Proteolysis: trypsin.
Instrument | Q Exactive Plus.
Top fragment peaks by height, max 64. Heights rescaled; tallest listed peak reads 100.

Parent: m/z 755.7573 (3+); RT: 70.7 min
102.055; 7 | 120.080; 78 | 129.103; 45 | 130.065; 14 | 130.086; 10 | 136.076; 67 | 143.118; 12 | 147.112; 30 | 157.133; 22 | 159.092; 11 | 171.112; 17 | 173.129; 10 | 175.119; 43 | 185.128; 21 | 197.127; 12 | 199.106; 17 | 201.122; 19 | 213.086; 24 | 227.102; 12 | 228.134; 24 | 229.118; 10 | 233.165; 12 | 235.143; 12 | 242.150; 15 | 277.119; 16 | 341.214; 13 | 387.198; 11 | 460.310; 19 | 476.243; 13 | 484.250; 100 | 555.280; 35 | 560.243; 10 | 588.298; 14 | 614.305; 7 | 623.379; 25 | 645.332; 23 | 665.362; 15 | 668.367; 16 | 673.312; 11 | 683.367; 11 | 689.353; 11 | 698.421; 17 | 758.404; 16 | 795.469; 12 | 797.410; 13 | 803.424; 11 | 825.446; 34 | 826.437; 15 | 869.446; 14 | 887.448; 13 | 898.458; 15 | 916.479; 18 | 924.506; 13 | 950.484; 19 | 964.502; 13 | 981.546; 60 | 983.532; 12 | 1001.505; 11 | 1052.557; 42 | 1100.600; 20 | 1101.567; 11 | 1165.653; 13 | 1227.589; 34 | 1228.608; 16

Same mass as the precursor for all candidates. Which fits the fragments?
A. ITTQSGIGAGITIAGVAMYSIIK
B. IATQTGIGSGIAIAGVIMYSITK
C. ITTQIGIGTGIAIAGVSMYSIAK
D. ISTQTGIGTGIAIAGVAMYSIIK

It's D: ISTQTGIGTGIAIAGVAMYSIIK. How many b and y ions does each candidate match? 10 for A, 2 for B, 2 for C and 12 for D.

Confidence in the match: very strong, 99%
Marked peaks:
y1-H2O	129.103
y1-NH3	130.086
imm. Y	136.076
y1	147.112
a2	173.129
b2	201.122
int. GIG	228.134
int. GIA	242.150
int. IAGV	341.214
y4	460.310
b6	588.298
y5	623.379
b7-H2O	683.367
b8	758.404
y7	825.446
b10-H2O	898.458
b10	916.479
y8	924.506
y9-NH3	964.502
y9	981.546
b12	1100.600
y11	1165.653